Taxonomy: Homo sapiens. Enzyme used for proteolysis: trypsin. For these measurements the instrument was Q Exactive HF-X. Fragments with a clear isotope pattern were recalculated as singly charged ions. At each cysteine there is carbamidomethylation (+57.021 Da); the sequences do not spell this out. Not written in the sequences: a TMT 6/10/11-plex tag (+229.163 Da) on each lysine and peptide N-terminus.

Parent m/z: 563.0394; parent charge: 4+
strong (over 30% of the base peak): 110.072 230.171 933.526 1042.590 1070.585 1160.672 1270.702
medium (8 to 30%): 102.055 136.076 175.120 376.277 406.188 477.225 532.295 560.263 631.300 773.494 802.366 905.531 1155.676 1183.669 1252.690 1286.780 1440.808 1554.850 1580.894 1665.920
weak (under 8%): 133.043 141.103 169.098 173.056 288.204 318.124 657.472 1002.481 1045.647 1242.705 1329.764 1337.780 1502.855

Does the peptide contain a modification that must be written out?
Yes, list oxidation on M12.

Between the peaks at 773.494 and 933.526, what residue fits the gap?
Peak-to-peak difference 160.032; matches cysteine (C) with carbamidomethylation, residue mass 160.031.

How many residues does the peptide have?
16 residues long.

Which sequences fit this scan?
EGKCHLSLGNAM(+15.99)AACR (0.99)

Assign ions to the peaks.
102.055 immonium E | 110.072 immonium H | 133.043 immonium C(cam) | 175.120 y1 | 230.171 intact tag | 318.124 y2-NH3 | 406.188 y3 | 477.225 y4 | 560.263 y5-CH4SO | 631.300 y6-CH4SO | 773.494 b3 | 802.366 y8-CH4SO | 905.531 a4 | 933.526 b4 | 1002.481 y10-CH4SO | 1042.590 a5 | 1070.585 b5 | 1155.676 a6 | 1183.669 b6 | 1242.705 a7 | 1252.690 b7-H2O | 1270.702 b7 | 1440.808 b9 | 1554.850 b10

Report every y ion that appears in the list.
y1, y3 and y4.